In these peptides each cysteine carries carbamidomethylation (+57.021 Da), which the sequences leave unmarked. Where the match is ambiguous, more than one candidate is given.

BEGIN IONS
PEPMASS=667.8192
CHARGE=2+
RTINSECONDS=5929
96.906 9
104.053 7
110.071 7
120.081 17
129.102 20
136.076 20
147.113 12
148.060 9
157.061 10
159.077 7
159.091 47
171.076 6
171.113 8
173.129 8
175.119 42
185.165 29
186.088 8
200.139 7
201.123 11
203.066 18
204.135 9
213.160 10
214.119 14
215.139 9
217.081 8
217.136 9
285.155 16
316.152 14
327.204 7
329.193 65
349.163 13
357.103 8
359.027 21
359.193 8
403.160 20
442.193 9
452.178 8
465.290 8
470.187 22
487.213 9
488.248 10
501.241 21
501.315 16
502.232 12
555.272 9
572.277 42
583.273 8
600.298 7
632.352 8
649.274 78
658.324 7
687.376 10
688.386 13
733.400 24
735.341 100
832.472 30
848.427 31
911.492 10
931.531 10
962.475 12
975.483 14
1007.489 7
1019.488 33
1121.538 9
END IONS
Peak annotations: 735.34: y7, 329.19: y3, 175.12: y1, 572.28: y6, 1019.49: y10, 848.43: y8, 470.19: b5-NH3, 501.24: y5, 136.08: imm(Y), 203.07: b2, 285.16: internal-LGN, 316.15: b3, 962.48: y9, 487.21: b5, 583.27: b6-NH3, 171.11: internal-LG, 600.30: b6
Peptide call: SDLGNIYAGDGPR
Match confidence: 99%
Also possible: none found
Formula: C56H87N17O21; Calculated monoisotopic mass: 1333.6262 Da; Precursor error: -1.8 ppm; Share of listed intensity explained: 42%; Cleavages seen: 9 of 12; Observed mass: 1333.624 Da

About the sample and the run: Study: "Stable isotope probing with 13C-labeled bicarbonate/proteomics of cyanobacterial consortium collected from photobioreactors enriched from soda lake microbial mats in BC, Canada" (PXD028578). Taxon: Phormidium sp. OSCR. Sample details: material: cell pellet; treatment: 13C-bicarbonate (2% 13C); setting: stirred photobioreactor, 16:8 h light:dark. Digestion was done with trypsin. Fragment spectra were generated by HCD and measured on Q Exactive.